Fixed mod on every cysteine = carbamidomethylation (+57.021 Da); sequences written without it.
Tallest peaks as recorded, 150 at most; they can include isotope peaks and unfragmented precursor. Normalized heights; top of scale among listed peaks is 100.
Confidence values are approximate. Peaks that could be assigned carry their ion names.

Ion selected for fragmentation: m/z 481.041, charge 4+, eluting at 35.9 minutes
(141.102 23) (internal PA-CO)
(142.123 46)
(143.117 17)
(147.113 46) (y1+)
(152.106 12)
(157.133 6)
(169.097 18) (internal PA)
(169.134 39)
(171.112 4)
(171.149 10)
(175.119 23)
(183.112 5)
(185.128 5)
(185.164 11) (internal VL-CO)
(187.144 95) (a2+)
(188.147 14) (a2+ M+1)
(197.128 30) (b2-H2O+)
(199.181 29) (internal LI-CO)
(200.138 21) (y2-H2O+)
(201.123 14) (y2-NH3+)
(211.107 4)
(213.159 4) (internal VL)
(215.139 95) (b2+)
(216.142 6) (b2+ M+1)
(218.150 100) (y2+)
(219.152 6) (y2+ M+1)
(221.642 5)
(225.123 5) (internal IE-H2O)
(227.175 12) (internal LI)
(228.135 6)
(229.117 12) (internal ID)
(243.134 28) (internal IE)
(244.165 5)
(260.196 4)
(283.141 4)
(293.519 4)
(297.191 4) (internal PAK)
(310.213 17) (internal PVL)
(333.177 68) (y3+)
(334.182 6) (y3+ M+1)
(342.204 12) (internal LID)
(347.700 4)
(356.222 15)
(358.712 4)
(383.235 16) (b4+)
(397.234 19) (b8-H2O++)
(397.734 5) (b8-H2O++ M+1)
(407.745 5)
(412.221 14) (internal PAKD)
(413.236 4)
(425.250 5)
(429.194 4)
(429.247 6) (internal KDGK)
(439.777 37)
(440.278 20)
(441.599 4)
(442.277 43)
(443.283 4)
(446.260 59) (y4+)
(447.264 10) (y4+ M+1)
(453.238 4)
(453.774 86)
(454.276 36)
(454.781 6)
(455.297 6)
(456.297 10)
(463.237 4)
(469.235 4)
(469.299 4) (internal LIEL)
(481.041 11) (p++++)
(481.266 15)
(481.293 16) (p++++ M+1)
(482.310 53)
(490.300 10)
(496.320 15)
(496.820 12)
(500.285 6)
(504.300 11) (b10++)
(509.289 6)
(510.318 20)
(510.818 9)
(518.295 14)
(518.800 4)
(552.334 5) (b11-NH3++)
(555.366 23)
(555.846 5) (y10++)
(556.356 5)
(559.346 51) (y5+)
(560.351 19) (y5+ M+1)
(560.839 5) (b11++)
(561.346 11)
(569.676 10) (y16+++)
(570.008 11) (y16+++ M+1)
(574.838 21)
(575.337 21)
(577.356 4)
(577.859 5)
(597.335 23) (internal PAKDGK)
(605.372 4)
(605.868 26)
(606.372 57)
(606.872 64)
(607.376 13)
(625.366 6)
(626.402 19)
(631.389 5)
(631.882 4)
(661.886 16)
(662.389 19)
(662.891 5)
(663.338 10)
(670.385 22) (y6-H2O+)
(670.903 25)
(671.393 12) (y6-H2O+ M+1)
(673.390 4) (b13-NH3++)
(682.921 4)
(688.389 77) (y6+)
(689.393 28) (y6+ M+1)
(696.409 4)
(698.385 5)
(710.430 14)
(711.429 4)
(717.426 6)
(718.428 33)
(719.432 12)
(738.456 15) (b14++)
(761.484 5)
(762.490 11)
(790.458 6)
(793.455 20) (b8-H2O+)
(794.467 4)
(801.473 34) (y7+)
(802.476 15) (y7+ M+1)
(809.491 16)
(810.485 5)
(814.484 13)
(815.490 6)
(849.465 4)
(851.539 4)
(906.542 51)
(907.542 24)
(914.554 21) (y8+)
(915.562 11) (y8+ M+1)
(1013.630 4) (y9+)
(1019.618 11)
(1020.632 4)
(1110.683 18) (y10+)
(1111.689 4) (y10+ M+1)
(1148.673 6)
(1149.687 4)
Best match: ITPAKDGKPVLIELIDAK (prob. 0.99)
Modifications: none | Calculated monoisotopic mass: 1920.1296 Da | Intensity explained: 50% | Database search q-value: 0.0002 | Order taken from the database: I1-T2, P3-A4, K5-K8

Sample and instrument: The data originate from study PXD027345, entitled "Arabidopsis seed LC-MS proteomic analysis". organism=Arabidopsis thaliana. The study follows total protein levels in Arabidopsis seeds at five physiological stages of germination: dry seed and 6, 26, 48 and 72 hours after imbibition, each in three biological replicates. The proteome was compared with total and polysome-associated mRNA from the same extracts to test whether changes in polysome association precede changes in protein abundance. Sample details: strain: Columbia-0; material: germinating seeds; genotype: wild type; extract: total protein, chloroform/methanol precipitation, tryptic digest. Protein cleavage by trypsin. These are HCD spectra acquired on Q Exactive HF.